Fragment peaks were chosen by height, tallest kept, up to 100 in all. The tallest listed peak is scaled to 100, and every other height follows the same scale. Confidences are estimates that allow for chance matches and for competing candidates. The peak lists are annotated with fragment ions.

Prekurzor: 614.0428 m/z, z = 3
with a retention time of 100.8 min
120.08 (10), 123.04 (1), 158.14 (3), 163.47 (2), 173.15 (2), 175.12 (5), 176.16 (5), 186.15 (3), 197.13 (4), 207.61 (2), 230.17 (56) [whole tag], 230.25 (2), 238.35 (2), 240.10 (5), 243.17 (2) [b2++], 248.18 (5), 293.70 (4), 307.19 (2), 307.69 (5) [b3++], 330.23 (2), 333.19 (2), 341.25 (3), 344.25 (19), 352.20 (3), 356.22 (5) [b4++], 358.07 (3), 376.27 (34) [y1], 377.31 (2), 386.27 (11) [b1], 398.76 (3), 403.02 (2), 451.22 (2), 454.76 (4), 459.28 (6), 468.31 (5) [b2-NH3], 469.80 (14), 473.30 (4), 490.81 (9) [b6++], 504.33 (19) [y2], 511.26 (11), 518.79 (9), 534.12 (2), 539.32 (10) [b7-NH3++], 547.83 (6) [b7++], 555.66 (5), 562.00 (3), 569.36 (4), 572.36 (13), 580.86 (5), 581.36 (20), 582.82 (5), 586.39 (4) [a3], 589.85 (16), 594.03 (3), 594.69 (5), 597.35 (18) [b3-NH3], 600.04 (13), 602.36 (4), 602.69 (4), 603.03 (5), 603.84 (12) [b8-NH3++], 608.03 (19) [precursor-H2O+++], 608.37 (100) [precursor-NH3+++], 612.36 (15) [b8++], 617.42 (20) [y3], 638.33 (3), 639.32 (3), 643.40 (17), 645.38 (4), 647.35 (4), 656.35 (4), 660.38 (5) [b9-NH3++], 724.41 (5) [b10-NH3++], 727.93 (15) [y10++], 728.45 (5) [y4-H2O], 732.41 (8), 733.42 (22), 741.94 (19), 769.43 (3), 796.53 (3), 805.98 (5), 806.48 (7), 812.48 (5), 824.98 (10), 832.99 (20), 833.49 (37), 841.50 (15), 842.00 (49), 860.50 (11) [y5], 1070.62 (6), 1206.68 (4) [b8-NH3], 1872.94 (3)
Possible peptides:
- [TMT6plex]-RVEPLRNELQK[TMT6plex] | secure
Modifications: a TMT 6/10/11-plex tag on the N-terminus and a TMT 6/10/11-plex tag on K11
Theoretical neutral mass: 1839.1096 Da
Explained intensity: 44%
Bonds covered: 9 of 10
Protein: Cytoplasmic dynein 1 heavy chain 1 (DYNC1H1, Q14204)
Position in protein: 3408-3418
Organism: Homo sapiens

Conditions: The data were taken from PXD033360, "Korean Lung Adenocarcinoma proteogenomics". Taxonomy: Homo sapiens. The sample: material: lung tissue; clinical group: never-smoker lung adenocarcinoma without EGFR or ALK alteration; extract: tryptic peptides, high-pH reversed-phase fraction, global proteome; fraction: 23. Protein digestion was performed with trypsin. Setup: Q Exactive, HCD.